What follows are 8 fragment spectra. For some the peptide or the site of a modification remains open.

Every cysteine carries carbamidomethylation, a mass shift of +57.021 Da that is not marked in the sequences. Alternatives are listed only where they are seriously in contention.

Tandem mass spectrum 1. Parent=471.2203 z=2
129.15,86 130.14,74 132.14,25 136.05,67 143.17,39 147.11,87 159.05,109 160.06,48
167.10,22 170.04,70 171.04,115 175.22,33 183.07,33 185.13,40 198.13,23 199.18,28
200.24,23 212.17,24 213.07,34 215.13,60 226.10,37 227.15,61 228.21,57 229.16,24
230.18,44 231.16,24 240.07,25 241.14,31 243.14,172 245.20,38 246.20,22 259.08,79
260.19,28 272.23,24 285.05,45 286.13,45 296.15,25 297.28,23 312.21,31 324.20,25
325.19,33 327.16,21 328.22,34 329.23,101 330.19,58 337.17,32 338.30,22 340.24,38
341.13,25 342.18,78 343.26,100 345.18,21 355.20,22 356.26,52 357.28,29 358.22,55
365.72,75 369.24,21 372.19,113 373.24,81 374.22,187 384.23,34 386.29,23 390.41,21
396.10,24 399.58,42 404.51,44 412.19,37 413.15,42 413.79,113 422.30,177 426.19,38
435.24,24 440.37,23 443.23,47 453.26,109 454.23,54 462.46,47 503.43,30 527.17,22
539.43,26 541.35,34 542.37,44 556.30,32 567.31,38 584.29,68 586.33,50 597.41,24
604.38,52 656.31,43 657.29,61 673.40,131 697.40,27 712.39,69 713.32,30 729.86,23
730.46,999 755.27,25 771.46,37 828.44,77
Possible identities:
1. IGS[+79.9663]TENLK (fairly confident, 95%)
Fragment matches: y_1 147.11; y_3 374.22; y_5 604.38; b_2 171.04; y_1-H2O 129.15; y_6-H3PO4 673.40; y_7-H3PO4 730.46; b_3-H3PO4 240.07; b_6-H3PO4 584.29; b_7-H3PO4 697.40; a_2 143.17; y_2-NH3 or y_4-H2O(2+) 243.14; precursor-H3PO4(2+) 422.30

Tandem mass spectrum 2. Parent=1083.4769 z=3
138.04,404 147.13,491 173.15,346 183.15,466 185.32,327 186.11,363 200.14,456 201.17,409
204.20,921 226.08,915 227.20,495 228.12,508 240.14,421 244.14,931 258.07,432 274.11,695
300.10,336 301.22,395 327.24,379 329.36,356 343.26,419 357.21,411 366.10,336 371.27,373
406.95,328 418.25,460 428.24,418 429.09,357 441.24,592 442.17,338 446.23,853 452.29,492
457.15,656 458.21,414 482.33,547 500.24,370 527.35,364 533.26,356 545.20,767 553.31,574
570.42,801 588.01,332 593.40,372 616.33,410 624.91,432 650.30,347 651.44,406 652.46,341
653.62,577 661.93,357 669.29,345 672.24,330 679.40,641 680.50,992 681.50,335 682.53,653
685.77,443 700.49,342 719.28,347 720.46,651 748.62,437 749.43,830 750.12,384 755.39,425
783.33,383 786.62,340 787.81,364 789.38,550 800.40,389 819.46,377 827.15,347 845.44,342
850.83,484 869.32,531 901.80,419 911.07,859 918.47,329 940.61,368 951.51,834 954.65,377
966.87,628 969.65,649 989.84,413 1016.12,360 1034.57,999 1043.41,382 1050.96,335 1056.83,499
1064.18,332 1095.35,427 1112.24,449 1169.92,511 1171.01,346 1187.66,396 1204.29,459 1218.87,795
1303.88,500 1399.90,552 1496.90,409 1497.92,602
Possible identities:
1. DSDQVAQSDGEES[+79.9663]PAAEEQLLGEHIKEEK (tentative, 55%)
2. DSDQVAQS[+79.9663]DGEESPAAEEQLLGEHIKEEK (doubtful, 30%)
Same sequence; the site is what is uncertain.
Fragment matches (first sequence): y_1 147.13; y_4 533.26; y_6 783.33; y_8 969.65; y_14(2+) 827.15; y_16(2+) 911.07; b_4 446.23; b_5 545.20; b_6 616.33; precursor-H3PO4(3+) 1050.96

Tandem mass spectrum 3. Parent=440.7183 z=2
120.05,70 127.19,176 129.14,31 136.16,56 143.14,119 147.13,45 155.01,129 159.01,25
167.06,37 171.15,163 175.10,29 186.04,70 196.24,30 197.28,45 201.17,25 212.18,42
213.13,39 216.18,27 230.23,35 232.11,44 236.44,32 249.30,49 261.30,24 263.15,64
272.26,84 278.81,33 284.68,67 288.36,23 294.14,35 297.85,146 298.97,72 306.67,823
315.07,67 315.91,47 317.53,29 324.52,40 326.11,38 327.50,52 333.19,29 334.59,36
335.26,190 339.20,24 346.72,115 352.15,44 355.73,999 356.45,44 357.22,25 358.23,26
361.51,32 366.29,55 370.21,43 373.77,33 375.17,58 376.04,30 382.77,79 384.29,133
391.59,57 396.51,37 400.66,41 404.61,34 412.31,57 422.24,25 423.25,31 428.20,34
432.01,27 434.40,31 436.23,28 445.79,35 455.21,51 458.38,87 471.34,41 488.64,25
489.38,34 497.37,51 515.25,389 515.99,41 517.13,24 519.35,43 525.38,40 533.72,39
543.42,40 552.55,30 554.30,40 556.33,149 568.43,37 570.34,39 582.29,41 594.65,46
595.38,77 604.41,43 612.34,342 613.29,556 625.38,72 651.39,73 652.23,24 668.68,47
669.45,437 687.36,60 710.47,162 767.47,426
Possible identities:
1. LGPGT[+79.9663]LSR (tentative, 60%)
2. LGPGTLS[+79.9663]R (tentative, 40%)
Same sequence; the site is what is uncertain.
Fragment matches (first sequence): y_1 175.10; y_4 556.33; y_5 613.29; y_6 710.47; y_6(2+) 355.73; y_7 767.47; y_7(2+) 384.29; b_2 171.15; y_4-H3PO4 458.38; y_5-H3PO4 515.25; y_6-H3PO4 612.34; y_6-H2O(2+) 346.72; y_7-H3PO4 669.45; y_7-H3PO4(2+) 335.26; a_2 143.14

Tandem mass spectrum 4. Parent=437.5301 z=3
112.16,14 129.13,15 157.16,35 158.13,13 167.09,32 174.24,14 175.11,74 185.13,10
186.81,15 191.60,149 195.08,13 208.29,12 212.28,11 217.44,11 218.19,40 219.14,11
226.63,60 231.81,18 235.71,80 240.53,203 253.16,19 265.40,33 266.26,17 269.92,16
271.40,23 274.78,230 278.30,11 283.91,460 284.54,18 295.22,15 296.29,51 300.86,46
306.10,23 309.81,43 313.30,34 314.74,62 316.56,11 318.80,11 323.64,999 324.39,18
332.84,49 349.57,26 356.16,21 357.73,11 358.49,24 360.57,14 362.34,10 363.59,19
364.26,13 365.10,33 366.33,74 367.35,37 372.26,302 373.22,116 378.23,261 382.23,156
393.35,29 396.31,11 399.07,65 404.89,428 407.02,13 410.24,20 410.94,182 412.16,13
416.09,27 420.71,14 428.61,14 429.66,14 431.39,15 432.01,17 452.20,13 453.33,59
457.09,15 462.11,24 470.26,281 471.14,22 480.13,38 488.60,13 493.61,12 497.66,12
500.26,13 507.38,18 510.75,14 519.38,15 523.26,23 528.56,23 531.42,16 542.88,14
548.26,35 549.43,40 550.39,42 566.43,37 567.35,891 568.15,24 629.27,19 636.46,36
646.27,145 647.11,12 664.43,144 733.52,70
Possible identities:
1. RRS[+79.9663]PS[+79.9663]PPPTR (confident, 99%)
Fragment matches: y_1 175.11; y_4 470.26; y_5 567.35; y_5(2+) 283.91; b_3 480.13; b_3-H3PO4 382.23; b_3-H3PO4(2+) 191.60; b_5-H3PO4 646.27; b_5-H3PO4(2+) 323.64; b_6-H3PO4(2+) 372.26; b_3(2+) or b_4-H3PO4(2+) 240.53; precursor-H3PO4(3+) 404.89; y_4 isotope 471.14; b_5-H3PO4 isotope 647.11

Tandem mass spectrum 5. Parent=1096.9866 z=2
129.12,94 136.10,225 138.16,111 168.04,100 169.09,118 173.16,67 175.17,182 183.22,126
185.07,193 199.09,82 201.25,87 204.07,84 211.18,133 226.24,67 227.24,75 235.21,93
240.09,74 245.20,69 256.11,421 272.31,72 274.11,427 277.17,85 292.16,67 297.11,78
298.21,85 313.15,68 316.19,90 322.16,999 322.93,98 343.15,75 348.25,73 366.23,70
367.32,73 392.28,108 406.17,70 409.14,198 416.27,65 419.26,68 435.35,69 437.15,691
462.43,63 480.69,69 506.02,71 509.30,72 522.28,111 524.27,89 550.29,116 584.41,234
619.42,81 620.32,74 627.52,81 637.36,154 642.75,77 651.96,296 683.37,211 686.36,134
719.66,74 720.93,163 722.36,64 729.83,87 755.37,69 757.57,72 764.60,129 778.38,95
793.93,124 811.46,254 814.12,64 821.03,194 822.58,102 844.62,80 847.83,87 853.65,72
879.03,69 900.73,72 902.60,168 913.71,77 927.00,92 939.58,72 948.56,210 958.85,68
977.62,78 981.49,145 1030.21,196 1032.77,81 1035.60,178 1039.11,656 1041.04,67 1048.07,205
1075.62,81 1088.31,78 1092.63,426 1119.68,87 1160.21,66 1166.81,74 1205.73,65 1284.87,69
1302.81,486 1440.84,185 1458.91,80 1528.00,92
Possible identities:
1. DSAYISSS[+79.9663]PLGSHQVFDFR (confident, 98%)
Fragment matches: y_2 322.16; y_4 584.41; y_5 683.37; y_6 811.46; y_7 948.56; y_8 1035.60; y_9 1092.63; y_10 1205.73; y_11 1302.81; y_11(2+) 651.96; y_14(2+) 822.58; b_3 274.11; b_5 550.29; b_6 637.36; y_12-H3PO4(2+) 686.36; y_13-H3PO4 1458.91; b_2-H2O 185.07; b_3-H2O 256.11; b_6-H2O 619.42; a_4 409.14; a_5 522.28; y_1 or a_2 175.17; b_4 or y_3 437.15; precursor-H3PO4(2+) 1048.07; imm(Y) 136.10

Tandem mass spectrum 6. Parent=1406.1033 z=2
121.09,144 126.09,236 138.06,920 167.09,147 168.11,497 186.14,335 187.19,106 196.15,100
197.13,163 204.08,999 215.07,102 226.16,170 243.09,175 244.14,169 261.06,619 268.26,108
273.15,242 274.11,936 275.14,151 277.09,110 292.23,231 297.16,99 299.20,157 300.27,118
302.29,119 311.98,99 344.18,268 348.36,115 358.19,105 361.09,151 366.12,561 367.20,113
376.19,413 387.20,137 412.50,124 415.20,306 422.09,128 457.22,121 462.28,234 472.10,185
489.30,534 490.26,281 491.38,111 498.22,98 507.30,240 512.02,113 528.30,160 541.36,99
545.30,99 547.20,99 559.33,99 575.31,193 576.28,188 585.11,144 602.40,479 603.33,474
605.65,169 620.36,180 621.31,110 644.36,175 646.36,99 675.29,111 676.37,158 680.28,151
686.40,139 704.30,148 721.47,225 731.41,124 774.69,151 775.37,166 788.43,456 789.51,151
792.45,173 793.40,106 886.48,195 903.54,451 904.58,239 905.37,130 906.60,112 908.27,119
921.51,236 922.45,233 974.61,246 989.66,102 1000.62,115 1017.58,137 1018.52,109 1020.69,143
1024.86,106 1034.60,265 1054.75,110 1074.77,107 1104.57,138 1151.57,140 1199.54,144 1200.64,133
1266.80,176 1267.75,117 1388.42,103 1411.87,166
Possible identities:
1. TGNAYLTAELST[+79.9663]PDGS[+79.9663]VADGEILDNK (leaning, 70%)
2. TGNAYLTAELS[+79.9663]TPDGS[+79.9663]VADGEILDNK (doubtful, 20%)
Same sequence; the site is what is uncertain.
Fragment matches (first sequence): y_2 261.06; y_3 376.19; y_4 489.30; y_5 602.40; y_6 731.41; y_7 788.43; y_8 903.54; y_9 974.61; b_3 273.15; b_4 344.18; b_5 507.30; b_6 620.36; b_7 721.47; b_8 792.45; b_9 921.51; b_10 1034.60; y_3-H2O 358.19; y_8-NH3 886.48; y_12-H3PO4 1199.54; b_7-NH3 704.30; b_8-NH3 775.37; b_10-NH3 1017.58; b_11-NH3 1104.57; y_7 isotope 789.51; b_8 isotope 793.40; y_8 isotope 904.58; b_10-NH3 isotope 1018.52; y_12-H3PO4 isotope 1200.64

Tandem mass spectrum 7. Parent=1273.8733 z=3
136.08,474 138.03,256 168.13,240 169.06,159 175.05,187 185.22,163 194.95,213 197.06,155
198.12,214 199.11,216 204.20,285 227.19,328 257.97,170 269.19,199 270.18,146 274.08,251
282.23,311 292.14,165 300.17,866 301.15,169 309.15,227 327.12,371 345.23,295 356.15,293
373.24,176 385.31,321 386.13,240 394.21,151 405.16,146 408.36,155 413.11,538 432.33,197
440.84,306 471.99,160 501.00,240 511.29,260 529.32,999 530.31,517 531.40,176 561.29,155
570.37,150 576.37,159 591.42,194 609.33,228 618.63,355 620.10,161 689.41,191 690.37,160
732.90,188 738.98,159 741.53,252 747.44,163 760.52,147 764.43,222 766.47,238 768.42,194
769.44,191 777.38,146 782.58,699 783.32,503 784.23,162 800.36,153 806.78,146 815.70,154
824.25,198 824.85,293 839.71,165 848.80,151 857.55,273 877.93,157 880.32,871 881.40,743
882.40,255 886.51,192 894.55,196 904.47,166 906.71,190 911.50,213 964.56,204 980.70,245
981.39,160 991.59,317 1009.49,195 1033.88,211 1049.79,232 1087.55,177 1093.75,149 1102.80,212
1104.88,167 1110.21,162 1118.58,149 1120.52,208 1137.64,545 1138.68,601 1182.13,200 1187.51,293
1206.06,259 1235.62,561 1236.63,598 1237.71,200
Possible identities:
1. ESQPS[+79.9663]PPAQEAGYSTLAQSYPSDLPEEPSS[+79.9663]PQER (tentative, 45%)
2. ES[+79.9663]QPSPPAQEAGYSTLAQSYPSDLPEEPSS[+79.9663]PQER (doubtful, 25%)
3. ESQPS[+79.9663]PPAQEAGYSTLAQSYPSDLPEEPS[+79.9663]SPQER (doubtful, 10%)
4. ES[+79.9663]QPSPPAQEAGYSTLAQSYPSDLPEEPS[+79.9663]SPQER (doubtful, 5%)
Same sequence; the site is what is uncertain.
Fragment matches (first sequence): y_1 175.05; y_3 432.33; y_4 529.32; y_6 783.32; y_7 880.32; y_7(2+) 440.84; y_8 1009.49; y_9 1138.68; y_10 1235.62; y_10(2+) 618.63; b_3 345.23; b_5 609.33; b_23(2+) 1236.63; y_7-H3PO4 782.58; y_8-H3PO4 911.50; y_9-H2O 1120.52; y_10-H3PO4 1137.64; b_2-H2O 199.11; b_3-H2O 327.12; b_9-H3PO4 904.47; b_5-H3PO4 or y_4-H2O 511.29; imm(Y) 136.08; y_6 isotope 784.23

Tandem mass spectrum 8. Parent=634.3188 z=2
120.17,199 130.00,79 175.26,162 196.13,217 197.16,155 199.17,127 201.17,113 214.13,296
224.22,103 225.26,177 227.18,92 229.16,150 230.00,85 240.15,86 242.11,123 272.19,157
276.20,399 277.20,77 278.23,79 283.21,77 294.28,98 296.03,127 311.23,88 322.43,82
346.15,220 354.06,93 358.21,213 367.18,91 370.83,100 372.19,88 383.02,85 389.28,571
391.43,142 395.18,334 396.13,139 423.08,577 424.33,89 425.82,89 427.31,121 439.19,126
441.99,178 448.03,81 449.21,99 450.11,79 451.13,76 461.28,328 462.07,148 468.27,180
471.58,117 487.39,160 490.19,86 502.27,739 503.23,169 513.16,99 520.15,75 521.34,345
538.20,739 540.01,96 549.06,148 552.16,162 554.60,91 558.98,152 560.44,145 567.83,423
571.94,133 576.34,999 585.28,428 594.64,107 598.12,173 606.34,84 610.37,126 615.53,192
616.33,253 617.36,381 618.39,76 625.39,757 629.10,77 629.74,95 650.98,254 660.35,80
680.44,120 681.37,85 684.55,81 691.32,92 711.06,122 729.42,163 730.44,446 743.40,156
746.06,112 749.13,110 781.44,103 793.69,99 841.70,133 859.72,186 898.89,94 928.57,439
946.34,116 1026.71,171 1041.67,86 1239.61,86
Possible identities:
1. QLS[+79.9663]EDLLLTR (confident, 99%)
Fragment matches: y_1 175.26; y_2 276.20; y_3 389.28; y_4 502.27; y_5 615.53; y_6 730.44; b_2 242.11; b_4 538.20; y_8-H3PO4 928.57; y_9-H3PO4 1041.67; b_2-H2O 224.22; b_3-H3PO4 311.23; b_4-H2O 520.15; b_7-H3PO4 781.44; a_2 214.13; y_9-H3PO4(2+) or b_4-NH3 521.34; precursor-H3PO4(2+) 585.28; precursor-H2O(2+) 625.39; y_4 isotope 503.23

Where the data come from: Taxon: Homo sapiens. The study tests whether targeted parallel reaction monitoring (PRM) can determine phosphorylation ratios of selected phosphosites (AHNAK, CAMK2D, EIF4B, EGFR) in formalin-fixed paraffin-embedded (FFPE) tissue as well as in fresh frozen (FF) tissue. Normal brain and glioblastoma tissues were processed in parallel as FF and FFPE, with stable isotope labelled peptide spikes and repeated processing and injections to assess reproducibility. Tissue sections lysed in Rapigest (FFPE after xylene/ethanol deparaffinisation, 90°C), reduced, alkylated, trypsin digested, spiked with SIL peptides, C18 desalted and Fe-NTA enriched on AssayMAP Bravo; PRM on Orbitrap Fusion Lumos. Recorded on Orbitrap Fusion Lumos. Fragment masses are of low resolution, good to about 0.5 m/z.